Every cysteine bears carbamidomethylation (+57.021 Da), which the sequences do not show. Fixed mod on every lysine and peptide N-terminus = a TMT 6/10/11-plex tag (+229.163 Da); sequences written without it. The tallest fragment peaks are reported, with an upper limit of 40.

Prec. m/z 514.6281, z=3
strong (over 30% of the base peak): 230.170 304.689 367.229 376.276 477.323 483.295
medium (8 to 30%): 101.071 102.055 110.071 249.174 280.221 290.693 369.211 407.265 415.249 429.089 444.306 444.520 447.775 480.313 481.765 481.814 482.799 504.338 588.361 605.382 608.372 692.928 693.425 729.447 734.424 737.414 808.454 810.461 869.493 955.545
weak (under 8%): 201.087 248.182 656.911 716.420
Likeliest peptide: HLQEAEQTK 99%
Formula: C61[13C]8H114N16[15N]2O21 | Precursor mass error: +0.6 ppm | Backbone bonds with an ion: 8 of 8 | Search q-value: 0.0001 | Protein: Importin 9 (Ipo9, D4A857) | Species: Rattus norvegicus | Neutral mass: 1540.862 Da | Order not shown by the fragments: none
Assignments:
y1+	376.276
y2+	477.323
y3+	605.382
y4+	734.424
b1+	367.229
b2+	480.313
b3+	608.372
b3++	304.689
b4+	737.414
b4++	369.211
b5+	808.454
y3-NH3+	588.361
y4-H2O+	716.420
internal EA	201.087
Q immonium	101.071
E immonium	102.055
H immonium	110.071
whole tag	230.170

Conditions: The sample comes from Rattus norvegicus. The study asks how glucose stimulation changes protein phosphorylation and kinase activity over time in insulin-secreting rat beta-cells. INS-1E cells were exposed to high glucose (16.7 mM) or kept at low glucose (2.5 mM) for 5, 30 and 60 min. Samples were TMT10plex-multiplexed, so each run holds several conditions, and both phospho-enriched and non-enriched fractions were analysed. Conditions of this sample: strain: INS-1E; material: cell lysate; medium: Krebs-Ringer bicarbonate HEPES buffer; multiplexed conditions: high glucose 16.7 mM and low glucose 2.5 mM at 5, 30 and 60 min. Proteolysis: trypsin. Mass spectrometer: LTQ Orbitrap Elite.